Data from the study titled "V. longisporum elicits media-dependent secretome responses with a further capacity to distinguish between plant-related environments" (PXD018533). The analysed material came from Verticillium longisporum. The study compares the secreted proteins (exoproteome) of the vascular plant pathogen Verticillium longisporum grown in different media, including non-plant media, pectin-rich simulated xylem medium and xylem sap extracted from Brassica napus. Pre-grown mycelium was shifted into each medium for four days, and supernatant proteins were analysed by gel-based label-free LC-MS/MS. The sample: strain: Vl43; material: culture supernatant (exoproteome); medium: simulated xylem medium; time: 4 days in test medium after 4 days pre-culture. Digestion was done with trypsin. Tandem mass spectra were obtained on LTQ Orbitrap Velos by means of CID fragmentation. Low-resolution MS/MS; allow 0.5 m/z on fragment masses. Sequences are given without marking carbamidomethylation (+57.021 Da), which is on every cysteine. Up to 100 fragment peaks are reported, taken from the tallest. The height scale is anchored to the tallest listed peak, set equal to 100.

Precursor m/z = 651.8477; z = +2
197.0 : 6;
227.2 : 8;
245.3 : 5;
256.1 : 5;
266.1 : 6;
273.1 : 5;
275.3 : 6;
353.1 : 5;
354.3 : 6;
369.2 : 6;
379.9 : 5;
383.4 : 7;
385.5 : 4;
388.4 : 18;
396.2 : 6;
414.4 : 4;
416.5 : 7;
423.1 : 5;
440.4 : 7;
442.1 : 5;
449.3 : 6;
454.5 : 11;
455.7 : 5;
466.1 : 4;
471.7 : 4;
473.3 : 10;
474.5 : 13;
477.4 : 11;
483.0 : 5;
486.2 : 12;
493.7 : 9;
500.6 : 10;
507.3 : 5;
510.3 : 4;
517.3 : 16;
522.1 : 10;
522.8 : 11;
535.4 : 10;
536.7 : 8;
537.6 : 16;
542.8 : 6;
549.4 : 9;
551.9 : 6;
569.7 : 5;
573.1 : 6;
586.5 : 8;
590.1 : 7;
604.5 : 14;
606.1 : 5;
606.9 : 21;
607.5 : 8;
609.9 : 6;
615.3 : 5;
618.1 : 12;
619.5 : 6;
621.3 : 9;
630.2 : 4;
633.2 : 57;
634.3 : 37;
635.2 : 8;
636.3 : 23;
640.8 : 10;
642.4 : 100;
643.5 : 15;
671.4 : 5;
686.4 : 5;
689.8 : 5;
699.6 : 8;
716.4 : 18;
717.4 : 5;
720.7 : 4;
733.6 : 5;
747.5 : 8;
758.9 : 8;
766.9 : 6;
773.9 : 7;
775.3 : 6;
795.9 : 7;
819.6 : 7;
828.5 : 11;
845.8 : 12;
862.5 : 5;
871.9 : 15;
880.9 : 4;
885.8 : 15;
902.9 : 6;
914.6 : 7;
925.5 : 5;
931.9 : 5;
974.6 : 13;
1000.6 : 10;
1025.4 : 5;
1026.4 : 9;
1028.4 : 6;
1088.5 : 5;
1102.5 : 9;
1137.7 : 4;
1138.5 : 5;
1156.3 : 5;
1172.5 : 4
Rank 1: LSQEQLSELQK
How sure: firm, 99%
Could also be: nothing close
Modifications: none; Molecular formula: C55H95N15O21; Precursor error: -1.4 ppm; Intensity explained: 22%; Cleavages seen: 7 of 10; Order taken from the database: L1-S2, Q5-L6, Q10-K11
Matched peaks: [(275.3, "y(2)"), (388.4, "y(3)"), (440.4, "b(4)-H2O"), (517.3, "y(4)"), (604.5, "y(5)"), (642.4, "parent-H2O^2"), (699.6, "b(6)"), (828.5, "y(7)-NH3"), (845.8, "y(7)"), (974.6, "y(8)"), (1102.5, "y(9)")]